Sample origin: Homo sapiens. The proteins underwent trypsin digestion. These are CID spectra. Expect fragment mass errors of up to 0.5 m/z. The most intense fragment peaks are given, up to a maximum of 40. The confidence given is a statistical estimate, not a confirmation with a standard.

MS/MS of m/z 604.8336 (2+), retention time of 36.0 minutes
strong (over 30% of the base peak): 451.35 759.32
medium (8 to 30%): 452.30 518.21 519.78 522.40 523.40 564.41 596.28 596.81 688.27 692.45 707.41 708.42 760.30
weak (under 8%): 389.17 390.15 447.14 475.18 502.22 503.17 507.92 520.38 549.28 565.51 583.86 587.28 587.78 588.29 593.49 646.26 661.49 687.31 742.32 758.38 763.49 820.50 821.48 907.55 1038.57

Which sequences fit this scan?
DC[Carbamidomethyl]LINAAK[TMTpro]
Match confidence: 99%
Competing matches: n/a

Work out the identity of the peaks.
b3 = 389.17, y1 = 451.35, y1 M+1 = 452.30, b4 = 502.22, y2 = 522.40, y3 = 593.49, precursor-17^2+ = 596.81, b6 = 687.31, y4 = 707.41, b7 = 758.38, y5 = 820.50, y5 M+1 = 821.48

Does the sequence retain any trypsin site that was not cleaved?
There are none.

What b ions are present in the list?
b3, b4, b6 and b7.

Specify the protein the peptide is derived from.
T-complex protein 1 subunit alpha (TCP1, P17987), residues 146 to 153.

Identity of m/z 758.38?
Ion b7 is the peak at m/z 758.38: the first 7 residues (DCLINAA), charge 1+.